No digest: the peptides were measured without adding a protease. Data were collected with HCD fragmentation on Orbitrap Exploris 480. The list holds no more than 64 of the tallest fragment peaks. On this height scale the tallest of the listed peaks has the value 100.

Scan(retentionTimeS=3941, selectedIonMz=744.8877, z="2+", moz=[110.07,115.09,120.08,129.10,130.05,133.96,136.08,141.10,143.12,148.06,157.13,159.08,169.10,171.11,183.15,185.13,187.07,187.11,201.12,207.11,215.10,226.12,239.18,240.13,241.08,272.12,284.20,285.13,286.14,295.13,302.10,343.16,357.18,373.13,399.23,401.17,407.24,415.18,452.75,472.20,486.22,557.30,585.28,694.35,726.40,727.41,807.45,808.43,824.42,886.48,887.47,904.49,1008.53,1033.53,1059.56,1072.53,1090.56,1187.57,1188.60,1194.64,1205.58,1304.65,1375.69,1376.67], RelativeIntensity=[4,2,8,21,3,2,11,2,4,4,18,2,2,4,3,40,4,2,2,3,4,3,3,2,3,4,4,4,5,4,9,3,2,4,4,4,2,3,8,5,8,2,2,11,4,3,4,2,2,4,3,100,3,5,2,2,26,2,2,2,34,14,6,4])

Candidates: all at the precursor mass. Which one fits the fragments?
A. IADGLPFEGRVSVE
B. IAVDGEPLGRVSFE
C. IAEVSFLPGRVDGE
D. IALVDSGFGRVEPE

B fits best.

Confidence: 99%
Marked peaks: F immonium at 120.08; y1-H2O at 130.05; internal AV-CO at 143.12; y1 at 148.06; a2 at 157.13; internal GE-CO at 159.08; internal VS-H2O at 169.10; internal AV at 171.11; b2 at 185.13; internal GE at 187.07; internal VS at 187.11; internal VD at 215.10; internal VDG at 272.12; b3 at 284.20; internal AVD at 286.14; y2 at 295.13; internal DGE at 302.10; internal AVDG at 343.16; b4 at 399.23; internal VDGE at 401.17; y8²⁺ at 452.75; a6 at 557.30; b6 at 585.28; y6 at 694.35; y7 at 807.45; y8-H2O at 886.48; y8-NH3 at 887.47; y8 at 904.49; y9 at 1033.53; y10-H2O at 1072.53; y10 at 1090.56; y11-H2O at 1187.57; b12 at 1194.64; y11 at 1205.58; y12 at 1304.65; y13 at 1375.69